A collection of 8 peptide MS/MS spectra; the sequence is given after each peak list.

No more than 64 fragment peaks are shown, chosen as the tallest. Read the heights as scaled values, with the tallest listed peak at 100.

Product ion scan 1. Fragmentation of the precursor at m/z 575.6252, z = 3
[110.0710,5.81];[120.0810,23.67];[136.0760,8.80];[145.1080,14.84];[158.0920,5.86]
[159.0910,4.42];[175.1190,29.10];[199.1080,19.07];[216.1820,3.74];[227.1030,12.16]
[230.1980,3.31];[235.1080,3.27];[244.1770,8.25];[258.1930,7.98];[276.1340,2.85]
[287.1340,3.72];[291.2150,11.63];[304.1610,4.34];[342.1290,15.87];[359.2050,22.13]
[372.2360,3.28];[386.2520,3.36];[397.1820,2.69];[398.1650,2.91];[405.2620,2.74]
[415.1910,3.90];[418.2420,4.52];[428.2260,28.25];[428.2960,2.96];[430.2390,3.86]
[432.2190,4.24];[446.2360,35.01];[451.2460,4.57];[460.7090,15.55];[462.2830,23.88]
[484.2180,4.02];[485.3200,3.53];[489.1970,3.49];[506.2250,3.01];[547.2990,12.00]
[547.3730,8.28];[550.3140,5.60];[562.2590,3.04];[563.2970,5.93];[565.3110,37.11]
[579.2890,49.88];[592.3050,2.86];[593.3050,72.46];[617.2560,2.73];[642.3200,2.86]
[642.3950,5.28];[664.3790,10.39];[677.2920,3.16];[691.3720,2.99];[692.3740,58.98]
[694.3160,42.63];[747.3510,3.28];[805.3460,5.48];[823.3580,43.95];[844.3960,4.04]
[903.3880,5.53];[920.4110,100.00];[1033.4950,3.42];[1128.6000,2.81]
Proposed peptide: (itraq4)-VDSFVIPEDFQER (99%)
Observed mass: 1723.854 Da
Ion assignments: 175.12: y1 +R | 304.16: y2 +E | 432.22: y3 +Q | 579.29: y4 +F | 694.32: y5 +D | 823.36: y6 +E | 920.41: y7 +P | 460.71: y7(2+) | 1033.50: y8 +I | 244.18: b1 +(itraq4)-V | 359.21: b2 +D | 446.24: b3 +S | 593.31: b4 +F | 692.37: b5 +V | 158.09: y1-NH3 | 287.13: y2-NH3 | 415.19: y3-NH3 | 562.26: y4-NH3 | 677.29: y5-NH3 | 805.35: y6-H2O | 903.39: y7-NH3 | 428.23: b3-H2O | 216.18: a1 | 418.24: a3 | 565.31: a4 | 664.38: a5 | 199.11: PE-CO internal | 227.10: PE internal | 235.11: SF internal | 276.13: FQ internal | 342.13: PED internal | 489.20: PEDF internal | 617.26: PEDFQ internal | 120.08: imm(F) | 145.11: whole tag

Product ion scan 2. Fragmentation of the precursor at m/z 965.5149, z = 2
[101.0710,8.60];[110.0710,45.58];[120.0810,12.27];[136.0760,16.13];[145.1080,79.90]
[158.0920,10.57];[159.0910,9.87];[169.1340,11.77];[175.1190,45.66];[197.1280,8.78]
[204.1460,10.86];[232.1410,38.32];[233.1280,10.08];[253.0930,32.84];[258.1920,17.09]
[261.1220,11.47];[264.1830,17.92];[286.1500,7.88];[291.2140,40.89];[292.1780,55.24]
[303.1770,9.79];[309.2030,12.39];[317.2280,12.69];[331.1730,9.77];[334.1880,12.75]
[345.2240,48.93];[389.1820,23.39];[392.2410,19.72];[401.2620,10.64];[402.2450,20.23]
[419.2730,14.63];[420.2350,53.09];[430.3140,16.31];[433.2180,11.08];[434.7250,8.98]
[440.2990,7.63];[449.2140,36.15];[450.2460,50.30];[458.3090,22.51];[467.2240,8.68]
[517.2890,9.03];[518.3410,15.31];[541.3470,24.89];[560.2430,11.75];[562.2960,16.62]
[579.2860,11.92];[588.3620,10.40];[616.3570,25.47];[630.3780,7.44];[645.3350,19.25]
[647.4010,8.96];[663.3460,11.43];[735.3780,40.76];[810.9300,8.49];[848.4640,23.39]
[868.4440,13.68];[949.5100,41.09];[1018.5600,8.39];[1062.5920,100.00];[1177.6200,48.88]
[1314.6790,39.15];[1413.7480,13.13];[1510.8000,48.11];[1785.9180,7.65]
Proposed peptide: (itraq4)-FQPVHDLTIGVEFGAR (99%)
Observed mass: 1929.015 Da
Ion assignments: 175.12: y1 +R | 303.18: y3 +GA | 450.25: y4 +F | 579.29: y5 +E | 735.38: y7 +GV | 848.46: y8 +I | 949.51: y9 +T | 1062.59: y10 +L | 1177.62: y11 +D | 1314.68: y12 +H | 1413.75: y13 +V | 1510.80: y14 +P | 292.18: b1 +(itraq4)-F | 420.24: b2 +Q | 517.29: b3 +P | 616.36: b4 +V | 868.44: b6 +HD | 158.09: y1-NH3 | 286.15: y3-NH3 | 433.22: y4-NH3 | 810.93: y15-H2O(2+) | 264.18: a1 | 392.24: a2 | 588.36: a4 | 169.13: PV-CO internal | 197.13: PV internal | 253.09: HD internal | 334.19: PVH internal | 449.21: PVHD internal | 467.22: HDLT internal | 562.30: PVHDL internal | 663.35: PVHDLT internal | 101.07: imm(Q) | 110.07: imm(H) | 120.08: imm(F) | 145.11: whole tag

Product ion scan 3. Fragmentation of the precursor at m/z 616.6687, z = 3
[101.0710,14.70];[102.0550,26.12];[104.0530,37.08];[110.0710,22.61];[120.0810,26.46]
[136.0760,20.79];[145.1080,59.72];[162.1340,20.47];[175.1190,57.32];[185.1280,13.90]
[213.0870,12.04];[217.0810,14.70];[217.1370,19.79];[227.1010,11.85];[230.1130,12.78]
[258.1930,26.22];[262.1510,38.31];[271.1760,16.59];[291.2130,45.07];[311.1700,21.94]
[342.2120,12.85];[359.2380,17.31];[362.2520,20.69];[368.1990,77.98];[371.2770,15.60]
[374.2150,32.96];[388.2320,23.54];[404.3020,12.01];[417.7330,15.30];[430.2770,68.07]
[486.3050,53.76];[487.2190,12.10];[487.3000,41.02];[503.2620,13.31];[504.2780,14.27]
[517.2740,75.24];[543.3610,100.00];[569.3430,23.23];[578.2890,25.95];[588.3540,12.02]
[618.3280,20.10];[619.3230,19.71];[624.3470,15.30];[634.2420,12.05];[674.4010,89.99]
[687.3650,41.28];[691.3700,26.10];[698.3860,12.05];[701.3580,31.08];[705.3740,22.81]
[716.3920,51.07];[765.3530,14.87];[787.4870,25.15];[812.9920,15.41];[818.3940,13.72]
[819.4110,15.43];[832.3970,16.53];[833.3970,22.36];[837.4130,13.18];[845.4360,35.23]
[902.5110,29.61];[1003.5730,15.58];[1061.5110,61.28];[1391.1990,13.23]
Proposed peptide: (itraq4)-LLDTEETDLMLAALR (99%)
Observed mass: 1846.984 Da
Ion assignments: 175.12: y1 +R | 359.24: y3 +AL | 430.28: y4 +A | 543.36: y5 +L | 674.40: y6 +M | 787.49: y7 +L | 902.51: y8 +D | 258.19: b1 +(itraq4)-L | 371.28: b2 +L | 486.31: b3 +D | 716.39: b5 +TE | 845.44: b6 +E | 1061.51: b8 +TD | 271.18: y2-NH3 | 342.21: y3-NH3 | 569.34: b4-H2O | 698.39: b5-H2O | 185.13: LA internal | 217.08: DT internal | 102.06: imm(E) | 104.05: imm(M) | 145.11: whole tag

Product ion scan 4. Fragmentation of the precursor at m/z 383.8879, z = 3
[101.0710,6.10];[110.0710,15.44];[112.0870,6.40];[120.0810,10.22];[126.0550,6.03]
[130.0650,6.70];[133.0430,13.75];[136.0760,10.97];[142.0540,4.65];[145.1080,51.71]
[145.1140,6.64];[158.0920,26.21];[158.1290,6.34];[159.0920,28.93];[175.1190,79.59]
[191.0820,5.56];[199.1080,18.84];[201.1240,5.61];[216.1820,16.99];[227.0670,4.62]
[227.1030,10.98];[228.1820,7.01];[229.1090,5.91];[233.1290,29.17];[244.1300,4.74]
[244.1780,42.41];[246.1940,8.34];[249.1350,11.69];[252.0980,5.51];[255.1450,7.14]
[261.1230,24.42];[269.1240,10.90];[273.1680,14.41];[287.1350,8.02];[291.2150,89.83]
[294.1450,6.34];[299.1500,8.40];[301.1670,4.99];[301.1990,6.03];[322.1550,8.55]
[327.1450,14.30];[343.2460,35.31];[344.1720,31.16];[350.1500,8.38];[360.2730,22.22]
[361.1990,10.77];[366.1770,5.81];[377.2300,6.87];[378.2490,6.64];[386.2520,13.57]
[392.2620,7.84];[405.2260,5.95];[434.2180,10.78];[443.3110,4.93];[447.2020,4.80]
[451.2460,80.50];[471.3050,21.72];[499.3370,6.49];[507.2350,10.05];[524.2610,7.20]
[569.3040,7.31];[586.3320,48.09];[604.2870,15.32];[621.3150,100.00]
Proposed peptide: (itraq4)-VVQDLC(cam)K(itraq4) (99%)
Observed mass: 1148.642 Da
Ion assignments: 291.22: y1 +K(itraq4) | 451.25: y2 +C(cam) | 244.18: b1 +(itraq4)-V | 343.25: b2 +V | 471.31: b3 +Q | 586.33: b4 +D | 434.22: y2-NH3 | 569.30: b4-NH3 | 216.18: a1 | 443.31: a3 | 101.07: imm(Q) | 133.04: imm(C(cam)) | 145.11: whole tag

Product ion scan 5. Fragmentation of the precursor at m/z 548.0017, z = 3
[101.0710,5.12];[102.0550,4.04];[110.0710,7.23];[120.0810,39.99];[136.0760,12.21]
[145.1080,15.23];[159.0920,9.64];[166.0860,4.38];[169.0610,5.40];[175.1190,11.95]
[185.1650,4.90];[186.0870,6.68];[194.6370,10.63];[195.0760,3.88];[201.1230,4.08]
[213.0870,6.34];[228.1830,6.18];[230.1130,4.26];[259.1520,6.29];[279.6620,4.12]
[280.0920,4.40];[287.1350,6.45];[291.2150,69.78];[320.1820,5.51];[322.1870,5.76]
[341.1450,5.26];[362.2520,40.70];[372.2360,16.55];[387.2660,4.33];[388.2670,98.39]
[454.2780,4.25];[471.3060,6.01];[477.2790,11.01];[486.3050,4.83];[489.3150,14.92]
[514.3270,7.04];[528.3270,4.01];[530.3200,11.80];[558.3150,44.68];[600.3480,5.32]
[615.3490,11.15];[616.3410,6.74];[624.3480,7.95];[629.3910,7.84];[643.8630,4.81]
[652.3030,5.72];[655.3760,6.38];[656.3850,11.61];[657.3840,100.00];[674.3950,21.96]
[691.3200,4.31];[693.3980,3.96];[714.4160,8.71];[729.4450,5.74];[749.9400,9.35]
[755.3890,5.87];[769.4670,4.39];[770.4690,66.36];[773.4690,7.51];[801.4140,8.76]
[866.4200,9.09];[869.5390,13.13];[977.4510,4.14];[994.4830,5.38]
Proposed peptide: (itraq4)-NLWVLVVGQTPK(itraq4) (99%)
Observed mass: 1640.983 Da
Ion assignments: 291.22: y1 +K(itraq4) | 388.27: y2 +P | 194.64: y2(2+) | 489.32: y3 +T | 674.40: y5 +GQ | 773.47: y6 +V | 259.15: b1 +(itraq4)-N | 372.24: b2 +L | 558.32: b3 +W | 657.38: b4 +V | 770.47: b5 +L | 869.54: b6 +V | 471.31: y3-H2O | 600.35: y4-NH3 | 656.39: y5-H2O | 530.32: a3 | 629.39: a4 | 186.09: GQ internal | 230.11: QT internal | 287.14: GQT internal | 101.07: imm(Q) | 159.09: imm(W) | 145.11: whole tag

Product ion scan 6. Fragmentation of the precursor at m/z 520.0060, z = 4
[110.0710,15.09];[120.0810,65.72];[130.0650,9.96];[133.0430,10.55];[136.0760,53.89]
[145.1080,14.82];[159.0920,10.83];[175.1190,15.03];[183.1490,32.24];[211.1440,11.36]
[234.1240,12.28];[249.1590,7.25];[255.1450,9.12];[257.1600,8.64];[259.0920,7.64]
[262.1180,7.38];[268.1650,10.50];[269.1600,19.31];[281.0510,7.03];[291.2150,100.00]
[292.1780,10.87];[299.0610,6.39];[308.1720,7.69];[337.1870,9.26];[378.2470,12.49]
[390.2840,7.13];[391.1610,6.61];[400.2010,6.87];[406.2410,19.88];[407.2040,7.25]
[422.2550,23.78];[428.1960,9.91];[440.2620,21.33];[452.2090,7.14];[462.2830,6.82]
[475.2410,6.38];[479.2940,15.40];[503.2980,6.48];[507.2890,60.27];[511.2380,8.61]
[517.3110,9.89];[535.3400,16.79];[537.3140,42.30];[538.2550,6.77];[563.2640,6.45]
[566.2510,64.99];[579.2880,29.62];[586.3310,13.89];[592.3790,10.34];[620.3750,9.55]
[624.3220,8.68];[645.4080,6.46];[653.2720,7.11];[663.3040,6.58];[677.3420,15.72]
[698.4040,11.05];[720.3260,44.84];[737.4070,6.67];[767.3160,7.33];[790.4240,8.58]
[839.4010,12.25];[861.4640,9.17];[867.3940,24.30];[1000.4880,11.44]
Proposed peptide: (itraq4)-FC(cam)NPGFPIGC(cam)YITDK(itraq4) (99%)
Observed mass: 2075.995 Da
Ion assignments: 291.22: y1 +K(itraq4) | 406.24: y2 +D | 507.29: y3 +T | 620.38: y4 +I | 1000.49: y7 +GC(cam)Y | 292.18: b1 +(itraq4)-F | 452.21: b2 +C(cam) | 566.25: b3 +N | 663.30: b4 +P | 720.33: b5 +G | 867.39: b6 +F | 538.26: a3 | 839.40: a6 | 183.15: PI-CO internal | 211.14: PI internal | 268.17: PIG internal | 428.20: PIGC(cam) internal | 120.08: imm(F) | 133.04: imm(C(cam)) | 136.08: imm(Y) | 145.11: whole tag

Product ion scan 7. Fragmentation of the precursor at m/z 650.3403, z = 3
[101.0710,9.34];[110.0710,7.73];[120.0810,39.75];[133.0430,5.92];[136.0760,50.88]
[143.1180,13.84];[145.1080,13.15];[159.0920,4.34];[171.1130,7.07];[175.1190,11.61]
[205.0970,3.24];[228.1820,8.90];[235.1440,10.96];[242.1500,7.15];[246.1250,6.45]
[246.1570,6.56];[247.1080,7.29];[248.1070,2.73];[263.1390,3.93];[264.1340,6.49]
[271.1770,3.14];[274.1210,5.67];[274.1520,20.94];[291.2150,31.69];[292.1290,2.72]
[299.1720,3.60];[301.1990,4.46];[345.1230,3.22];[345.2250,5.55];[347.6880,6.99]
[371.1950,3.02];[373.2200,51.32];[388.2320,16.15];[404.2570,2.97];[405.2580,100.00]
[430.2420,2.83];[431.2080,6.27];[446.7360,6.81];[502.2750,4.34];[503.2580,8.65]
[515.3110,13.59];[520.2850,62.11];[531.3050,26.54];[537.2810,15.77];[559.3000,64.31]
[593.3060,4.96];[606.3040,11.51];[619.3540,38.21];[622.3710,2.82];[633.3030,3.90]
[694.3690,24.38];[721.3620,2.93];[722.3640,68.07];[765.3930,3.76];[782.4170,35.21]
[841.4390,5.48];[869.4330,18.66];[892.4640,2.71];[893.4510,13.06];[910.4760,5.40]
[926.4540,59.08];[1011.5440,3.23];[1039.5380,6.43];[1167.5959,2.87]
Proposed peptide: (itraq4)-EVWYFGLQYVDNK(itraq4) (99%)
Observed mass: 1947.999 Da
Ion assignments: 291.22: y1 +K(itraq4) | 405.26: y2 +N | 520.29: y3 +D | 619.35: y4 +V | 782.42: y5 +Y | 910.48: y6 +Q | 274.15: b1 +(itraq4)-E | 373.22: b2 +V | 559.30: b3 +W | 722.36: b4 +Y | 869.43: b5 +F | 926.45: b6 +G | 1039.54: b7 +L | 1167.60: b8 +Q | 388.23: y2-NH3 | 502.28: y3-H2O | 503.26: y3-NH3 | 765.39: y5-NH3 | 892.46: y6-H2O | 893.45: y6-NH3 | 446.74: y6-H2O(2+) | 246.16: a1 | 345.23: a2 | 531.31: a3 | 694.37: a4 | 841.44: a5 | 1011.54: a7 | 143.12: GL-CO internal | 171.11: GL internal | 205.10: FG internal | 235.14: YV-CO internal | 242.15: LQ internal | 263.14: YV internal | 264.13: QY-CO internal | 292.13: QY internal | 299.17: GLQ internal | 101.07: imm(Q) | 120.08: imm(F) | 136.08: imm(Y) | 159.09: imm(W) | 145.11: whole tag

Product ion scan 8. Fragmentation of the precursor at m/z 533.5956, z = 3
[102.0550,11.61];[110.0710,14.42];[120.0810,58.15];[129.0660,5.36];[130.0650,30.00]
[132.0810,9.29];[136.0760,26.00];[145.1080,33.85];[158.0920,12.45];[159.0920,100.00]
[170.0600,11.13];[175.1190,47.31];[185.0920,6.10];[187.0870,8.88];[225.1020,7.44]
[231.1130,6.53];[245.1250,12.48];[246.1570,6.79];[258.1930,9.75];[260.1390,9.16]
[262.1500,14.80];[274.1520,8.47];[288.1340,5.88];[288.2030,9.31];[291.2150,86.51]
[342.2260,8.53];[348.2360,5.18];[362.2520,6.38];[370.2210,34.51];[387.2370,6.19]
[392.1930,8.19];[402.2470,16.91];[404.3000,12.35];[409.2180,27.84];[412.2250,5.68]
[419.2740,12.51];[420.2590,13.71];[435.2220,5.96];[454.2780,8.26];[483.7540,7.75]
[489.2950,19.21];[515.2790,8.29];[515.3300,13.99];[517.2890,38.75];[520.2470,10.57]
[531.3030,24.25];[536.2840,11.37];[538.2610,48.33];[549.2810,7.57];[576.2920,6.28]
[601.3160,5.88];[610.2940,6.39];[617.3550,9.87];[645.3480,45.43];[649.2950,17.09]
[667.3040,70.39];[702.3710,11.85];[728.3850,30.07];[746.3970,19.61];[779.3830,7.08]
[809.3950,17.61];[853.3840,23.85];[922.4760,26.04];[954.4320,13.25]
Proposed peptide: (itraq4)-PQFQTWEEFSR (99%)
Observed mass: 1597.765 Da
Ion assignments: 175.12: y1 +R | 262.15: y2 +S | 409.22: y3 +F | 538.26: y4 +E | 667.30: y5 +E | 853.38: y6 +W | 954.43: y7 +T | 370.22: b2 +(itraq4)-PQ | 517.29: b3 +F | 645.35: b4 +Q | 746.40: b5 +T | 158.09: y1-NH3 | 245.13: y2-NH3 | 392.19: y3-NH3 | 520.25: y4-H2O | 649.30: y5-H2O | 728.39: b5-H2O | 342.23: a2 | 489.30: a3 | 617.36: a4 | 260.14: TW-CO internal | 288.13: TW internal | 102.06: imm(E) | 120.08: imm(F) | 159.09: imm(W) | 145.11: whole tag

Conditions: The analysed material came from Mus musculus. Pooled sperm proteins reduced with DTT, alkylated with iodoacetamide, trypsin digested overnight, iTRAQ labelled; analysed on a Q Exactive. Recorded for this sample: material: sperm; itraq mix: Cmtm4 knockout and wild type. The digest was prepared with trypsin. Analysis was carried out on Q Exactive.